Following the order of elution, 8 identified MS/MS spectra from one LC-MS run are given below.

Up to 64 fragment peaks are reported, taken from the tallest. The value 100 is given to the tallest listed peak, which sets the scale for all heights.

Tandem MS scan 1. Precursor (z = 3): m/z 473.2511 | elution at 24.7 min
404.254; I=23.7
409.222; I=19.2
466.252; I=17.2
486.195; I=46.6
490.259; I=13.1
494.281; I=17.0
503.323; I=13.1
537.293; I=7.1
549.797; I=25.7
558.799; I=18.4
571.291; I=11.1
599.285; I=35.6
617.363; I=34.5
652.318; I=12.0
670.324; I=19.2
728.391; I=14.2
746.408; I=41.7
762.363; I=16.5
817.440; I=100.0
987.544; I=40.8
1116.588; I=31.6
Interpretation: MGIEGIAENVKEK
P(correct): 0.99
Monoisotopic mass: 1416.7283 Da | Precursor error: +2.3 ppm | Explained intensity: 68% | Backbone bonds with an ion: 7 of 12 | Neutral mass: 1416.731 Da | Order not fixed by the main ion series: M1-I3, G5-I6, K11-K13
Peak annotations:
  404.254 y3
  409.222 y7^2+
  494.281 y9^2+
  503.323 y4
  549.797 y10-H2O^2+
  558.799 y10^2+
  617.363 y5
  728.391 y6-H2O
  746.408 y6
  817.440 y7
  987.544 y9
  1116.588 y10

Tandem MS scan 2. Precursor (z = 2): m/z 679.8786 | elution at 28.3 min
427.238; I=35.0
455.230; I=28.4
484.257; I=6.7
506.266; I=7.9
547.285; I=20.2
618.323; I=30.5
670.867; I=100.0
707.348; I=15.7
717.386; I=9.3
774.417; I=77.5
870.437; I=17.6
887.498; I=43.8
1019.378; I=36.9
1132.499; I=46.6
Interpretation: QPFVIGVAGGAASGK
P(correct): 0.90
Monoisotopic mass: 1357.7354 Da | Precursor error: +5.3 ppm | Explained intensity: 65% | Backbone bonds with an ion: 5 of 14 | Neutral mass: 1357.743 Da | Order not fixed by the main ion series: Q1-V4, G9-K15
Peak annotations:
  455.230 b4-NH3
  547.285 y7
  618.323 y8
  670.867 precursor-H2O^2+
  717.386 y9
  774.417 y10
  887.498 y11

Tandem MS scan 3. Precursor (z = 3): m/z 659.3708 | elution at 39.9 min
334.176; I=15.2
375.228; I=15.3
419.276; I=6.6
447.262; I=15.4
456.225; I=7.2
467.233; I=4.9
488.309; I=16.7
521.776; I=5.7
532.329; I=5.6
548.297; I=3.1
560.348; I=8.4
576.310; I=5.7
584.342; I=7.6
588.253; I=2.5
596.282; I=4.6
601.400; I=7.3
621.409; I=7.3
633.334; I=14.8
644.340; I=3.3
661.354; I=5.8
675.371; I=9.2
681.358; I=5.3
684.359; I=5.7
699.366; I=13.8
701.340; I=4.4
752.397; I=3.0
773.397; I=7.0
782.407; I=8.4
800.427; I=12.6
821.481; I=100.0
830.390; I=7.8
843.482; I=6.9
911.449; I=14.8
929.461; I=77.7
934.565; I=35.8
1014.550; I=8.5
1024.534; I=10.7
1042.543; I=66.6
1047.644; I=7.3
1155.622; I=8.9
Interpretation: VGGKLEDTELIYGILIDK
P(correct): 0.99
Monoisotopic mass: 1975.0878 Da | Precursor error: +1.4 ppm | Explained intensity: 80% | Backbone bonds with an ion: 9 of 17 | Neutral mass: 1975.091 Da | Order not fixed by the main ion series: V1-E6, Y12-G13, I16-K18
Peak annotations:
  334.176 int IYG
  375.228 y3
  447.262 int LIYG
  456.225 b9-H2O^2+
  488.309 y4
  521.776 b10^2+
  584.342 b6
  601.400 y5
  681.358 b7-H2O
  699.366 b7
  752.397 y13-H2O^2+
  782.407 b8-H2O
  800.427 b8
  821.481 y7
  911.449 b9-H2O
  929.461 b9
  934.565 y8
  1014.550 a10
  1024.534 b10-H2O
  1042.543 b10
  1047.644 y9
  1155.622 b11

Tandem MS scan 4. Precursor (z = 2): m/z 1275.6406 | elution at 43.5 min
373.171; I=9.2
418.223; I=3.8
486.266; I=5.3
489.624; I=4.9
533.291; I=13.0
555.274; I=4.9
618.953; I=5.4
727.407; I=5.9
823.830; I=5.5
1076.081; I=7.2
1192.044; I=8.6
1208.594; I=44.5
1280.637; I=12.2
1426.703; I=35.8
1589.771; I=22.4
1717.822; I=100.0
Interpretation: ASDVLYALGAYFAPSTTSTTPSTTK
P(correct): 0.90
Monoisotopic mass: 2549.2537 Da | Precursor error: +5.1 ppm | Explained intensity: 78% | Backbone bonds with an ion: 6 of 24 | Neutral mass: 2549.267 Da | Order not fixed by the main ion series: A1-V4, L5-L8, G9-A10, F12-A13, P14-T20, P21-K25
Peak annotations:
  373.171 b4
  533.291 y5
  1208.594 y12
  1426.703 y14
  1589.771 y15
  1717.822 y17

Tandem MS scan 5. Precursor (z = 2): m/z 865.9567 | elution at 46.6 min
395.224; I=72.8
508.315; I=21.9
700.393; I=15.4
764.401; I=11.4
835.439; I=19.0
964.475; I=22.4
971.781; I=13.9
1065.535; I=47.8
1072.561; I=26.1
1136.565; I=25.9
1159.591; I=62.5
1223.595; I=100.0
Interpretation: [Gln->pyro-Glu]-QAVLLSATEASEM[Oxidation]ILR
P(correct): 0.90
Monoisotopic mass: 1729.8920 Da | Precursor error: +3.9 ppm | Explained intensity: 63% | Backbone bonds with an ion: 6 of 15 | Neutral mass: 1729.899 Da | Order not fixed by the main ion series: Q1-L5, S11-R16
Peak annotations:
  508.315 b5
  764.401 y6
  835.439 y7
  964.475 y8
  1065.535 y9
  1072.561 y10-CH4SO
  1136.565 y10
  1223.595 y11

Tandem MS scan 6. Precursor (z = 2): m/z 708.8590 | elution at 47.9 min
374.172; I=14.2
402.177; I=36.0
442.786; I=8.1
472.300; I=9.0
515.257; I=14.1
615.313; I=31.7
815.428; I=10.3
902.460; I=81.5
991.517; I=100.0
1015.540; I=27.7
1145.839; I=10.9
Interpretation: [Acetyl]-MDLLSSLPDEVR
P(correct): 0.90
Monoisotopic mass: 1415.6966 Da | Precursor error: +4.8 ppm | Explained intensity: 63% | Backbone bonds with an ion: 4 of 11 | Neutral mass: 1415.703 Da | Order not fixed by the main ion series: M1-L3, S6-L7, P8-R12
Peak annotations:
  374.172 a3
  402.177 b3
  515.257 b4
  615.313 y5
  815.428 y7
  902.460 y8
  1015.540 y9

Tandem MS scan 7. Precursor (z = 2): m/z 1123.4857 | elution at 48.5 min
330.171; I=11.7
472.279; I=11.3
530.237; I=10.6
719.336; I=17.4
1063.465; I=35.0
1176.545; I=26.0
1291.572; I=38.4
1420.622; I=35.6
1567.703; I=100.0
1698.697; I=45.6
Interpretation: TDIMSMFEDLTQDDQDSVR
P(correct): 0.90
Monoisotopic mass: 2244.9515 Da | Precursor error: +2.4 ppm | Explained intensity: 97% | Backbone bonds with an ion: 8 of 18 | Neutral mass: 2244.957 Da | Order not fixed by the main ion series: T1-I3, M4-S5, T11-D13, D14-R19
Peak annotations:
  330.171 b3
  530.237 b5-H2O
  719.336 y6
  1063.465 y9
  1176.545 y10
  1291.572 y11
  1420.622 y12
  1567.703 y13
  1698.697 y14

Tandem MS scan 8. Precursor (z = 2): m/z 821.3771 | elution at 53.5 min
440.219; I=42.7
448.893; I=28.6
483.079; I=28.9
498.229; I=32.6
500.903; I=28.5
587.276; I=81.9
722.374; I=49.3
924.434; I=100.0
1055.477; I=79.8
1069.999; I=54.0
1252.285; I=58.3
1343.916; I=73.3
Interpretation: [Gln->pyro-Glu]-QITNFMSDIADEFK
P(correct): 0.90
Monoisotopic mass: 1640.7392 Da | Precursor error: +0.3 ppm | Explained intensity: 54% | Backbone bonds with an ion: 4 of 13 | Neutral mass: 1640.740 Da | Order not fixed by the main ion series: Q1-N4, S7-D8, I9-K14
Peak annotations:
  440.219 b4
  587.276 b5
  722.374 y6
  924.434 y8
  1055.477 y9

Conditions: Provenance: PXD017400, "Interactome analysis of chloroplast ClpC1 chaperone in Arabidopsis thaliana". Derived from Arabidopsis thaliana. Experimental condition: material: rosette leaf, StrepTactin affinity eluate. Peptides were produced with trypsin as the protease. The peptides were measured on Q Exactive.